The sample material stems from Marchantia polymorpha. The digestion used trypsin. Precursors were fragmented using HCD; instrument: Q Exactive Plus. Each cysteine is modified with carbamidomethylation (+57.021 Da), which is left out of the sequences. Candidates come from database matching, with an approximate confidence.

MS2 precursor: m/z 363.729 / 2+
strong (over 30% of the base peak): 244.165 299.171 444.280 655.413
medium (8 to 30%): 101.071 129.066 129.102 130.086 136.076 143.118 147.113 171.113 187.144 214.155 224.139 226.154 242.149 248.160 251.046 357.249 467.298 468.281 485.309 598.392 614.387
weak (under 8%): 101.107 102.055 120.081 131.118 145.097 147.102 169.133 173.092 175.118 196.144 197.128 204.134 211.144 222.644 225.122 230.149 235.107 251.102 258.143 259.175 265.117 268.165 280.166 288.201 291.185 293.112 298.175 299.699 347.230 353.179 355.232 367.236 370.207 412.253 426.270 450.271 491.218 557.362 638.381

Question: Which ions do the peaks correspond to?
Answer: 244.165 y(2), 655.413 y(6), 299.171 internal GIQ, 485.309 y(4), 143.118 internal GI-28, 101.071 a(2), 468.281 y(4)-17, 357.249 y(3), 242.149 b(3), 147.113 y(1), 129.066 b(2), 598.392 y(5), 226.154 y(2)-18, 171.113 internal GI, 129.102 y(1)-18, 467.298 y(4)-18, 130.086 y(1)-17, 224.139 b(3)-18, 214.155 a(3), 299.699 y(5)(2+), 412.253 internal GIQL, 211.144 internal LP, 355.232 internal IQL, 370.207 b(4), 353.179 b(4)-17, 638.381 y(6)-17, 291.185 y(5)-17(2+), 101.107 immonium K

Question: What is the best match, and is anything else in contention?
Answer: AGIQLPK [99%]

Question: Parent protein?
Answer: Amidohydrolase-related domain-containing protein (AXG93_3105s1110, A0A176WK14), residues 378 to 384.

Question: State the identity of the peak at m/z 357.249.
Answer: The peak at m/z 357.249 is assigned to y(3), which represents the last 3 residues (LPK), charge 1+.

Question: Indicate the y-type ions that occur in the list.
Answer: y1, y2, y3, y4, y5 and y6.

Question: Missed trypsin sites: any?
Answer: Missed sites: 0.